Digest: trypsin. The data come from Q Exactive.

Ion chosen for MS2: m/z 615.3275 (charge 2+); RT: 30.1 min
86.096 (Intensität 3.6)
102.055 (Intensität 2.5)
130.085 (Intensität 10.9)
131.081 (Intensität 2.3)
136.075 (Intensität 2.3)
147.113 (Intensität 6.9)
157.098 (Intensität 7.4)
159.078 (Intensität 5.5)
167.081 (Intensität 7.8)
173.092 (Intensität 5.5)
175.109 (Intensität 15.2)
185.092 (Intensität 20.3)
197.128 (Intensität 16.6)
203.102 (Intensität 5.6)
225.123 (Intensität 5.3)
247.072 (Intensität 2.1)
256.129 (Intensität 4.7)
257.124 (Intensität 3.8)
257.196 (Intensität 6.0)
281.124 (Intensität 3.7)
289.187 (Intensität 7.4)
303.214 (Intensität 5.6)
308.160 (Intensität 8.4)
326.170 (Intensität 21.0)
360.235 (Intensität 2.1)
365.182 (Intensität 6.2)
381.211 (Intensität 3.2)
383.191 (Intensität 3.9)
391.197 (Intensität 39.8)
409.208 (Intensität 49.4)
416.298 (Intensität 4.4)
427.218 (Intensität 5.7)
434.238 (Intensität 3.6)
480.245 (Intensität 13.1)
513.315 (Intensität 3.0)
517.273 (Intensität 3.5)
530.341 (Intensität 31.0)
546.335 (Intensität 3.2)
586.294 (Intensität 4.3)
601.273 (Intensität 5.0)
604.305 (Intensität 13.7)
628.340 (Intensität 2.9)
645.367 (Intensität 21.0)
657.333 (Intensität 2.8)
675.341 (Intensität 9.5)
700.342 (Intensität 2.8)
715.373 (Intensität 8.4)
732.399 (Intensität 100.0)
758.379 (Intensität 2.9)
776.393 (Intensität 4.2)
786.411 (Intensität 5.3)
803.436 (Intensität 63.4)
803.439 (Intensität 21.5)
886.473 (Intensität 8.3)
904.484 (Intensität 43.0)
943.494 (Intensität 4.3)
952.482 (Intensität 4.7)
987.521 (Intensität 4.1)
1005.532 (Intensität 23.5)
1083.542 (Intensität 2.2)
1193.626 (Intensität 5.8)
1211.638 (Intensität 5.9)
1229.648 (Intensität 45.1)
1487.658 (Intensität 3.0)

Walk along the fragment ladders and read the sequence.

Since the precursor at m/z 615.3275 has charge 2+, its neutral mass is 1228.640 Da.

y series from the C-terminal end, starting value H2O + H+ (19.018):
y1 147.113: +128.095 = K
y2 303.214: +156.101 = R
y3 416.298: +113.084 = L/I
y4 530.341: +114.043 = N
y5 645.367: +115.026 = D
y6 732.399: +87.032 = S
y7 803.436: +71.037 = A
y8 904.484: +101.048 = T
y9 1005.532: +101.048 = T
From the end of the y ladder to the whole peptide (MH+): 224.12 = residues not identified by this step

b series from the N-terminal end, starting value H+ (1.007):
b? 225.123: +224.116 = residues not identified by this step
b? 326.170: +101.047 = T
b? 427.218: +101.048 = T
b? 1083.542: +656.324 = residues not identified by this step
Spacing between the final b ion and MH+ minus water: 128.10 = K

Sequence with mass gaps: {224.116}TTASDNLRK. Mass does not tell L from I, so L stands for either.

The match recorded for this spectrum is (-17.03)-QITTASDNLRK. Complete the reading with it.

(-17.03)-QI weighs 224.116, for the gap of 224.116.
The peptide's calculated mass is 1228.641 Da.

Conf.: 99%
Fragment assignments:
147.113 y1
303.214 y2
416.298 y3
530.341 y4
645.367 y5
732.399 y6
803.436 y7
904.484 y8
1005.532 y9
225.123 b2
326.170 b3
427.218 b4
1083.542 b10
130.085 y1-NH3
513.315 y4-NH3
628.340 y5-NH3
715.373 y6-NH3
786.411 y7-NH3
886.473 y8-H2O
987.521 y9-H2O
308.160 b3-H2O
409.208 b4-H2O
480.245 b5-H2O
197.128 a2
1229.648 prec
131.081 internal AS-CO
159.078 internal AS
173.092 internal TA
175.109 internal TT-CO
185.092 internal TT-H2O
203.102 internal TT
86.096 immonium L/I